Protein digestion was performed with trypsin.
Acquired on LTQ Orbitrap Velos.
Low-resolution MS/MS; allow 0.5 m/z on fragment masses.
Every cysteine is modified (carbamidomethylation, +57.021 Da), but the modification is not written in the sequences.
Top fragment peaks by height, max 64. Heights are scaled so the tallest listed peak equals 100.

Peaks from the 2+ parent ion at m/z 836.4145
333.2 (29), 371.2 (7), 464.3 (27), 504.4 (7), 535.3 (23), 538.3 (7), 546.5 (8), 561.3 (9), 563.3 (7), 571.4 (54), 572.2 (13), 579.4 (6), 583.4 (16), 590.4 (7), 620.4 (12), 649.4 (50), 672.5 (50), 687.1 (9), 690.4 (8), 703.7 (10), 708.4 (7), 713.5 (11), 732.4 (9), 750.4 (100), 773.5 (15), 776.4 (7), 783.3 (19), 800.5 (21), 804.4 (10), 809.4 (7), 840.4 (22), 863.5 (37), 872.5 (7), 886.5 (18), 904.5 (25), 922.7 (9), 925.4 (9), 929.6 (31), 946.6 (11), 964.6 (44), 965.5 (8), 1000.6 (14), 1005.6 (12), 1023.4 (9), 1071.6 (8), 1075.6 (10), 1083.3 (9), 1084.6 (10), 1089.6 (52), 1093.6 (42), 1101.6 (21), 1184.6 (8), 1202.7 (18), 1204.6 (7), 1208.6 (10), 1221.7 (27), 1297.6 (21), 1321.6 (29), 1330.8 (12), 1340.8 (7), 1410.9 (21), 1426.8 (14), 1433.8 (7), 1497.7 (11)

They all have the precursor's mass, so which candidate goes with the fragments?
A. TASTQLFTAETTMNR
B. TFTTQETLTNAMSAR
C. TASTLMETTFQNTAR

Best fit: B

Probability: 99%
Labelled peaks: 333.2 = y3, 464.3 = y4, 535.3 = y5, 649.4 = y6, 750.4 = y7, 863.5 = y8, 964.6 = y9, 1093.6 = y10, 1221.7 = y11, 579.4 = b5, 708.4 = b6, 809.4 = b7, 1023.4 = b9, 1208.6 = b11, 1426.8 = b13, 1497.7 = b14, 732.4 = y7-H2O, 946.6 = y9-H2O, 1075.6 = y10-H2O, 538.3 = y10-H2O++, 1204.6 = y11-NH3, 561.3 = b5-H2O, 690.4 = b6-H2O, 904.5 = b8-H2O, 1005.6 = b9-H2O, 1321.6 = b12-H2O, 965.5 = y9 isotope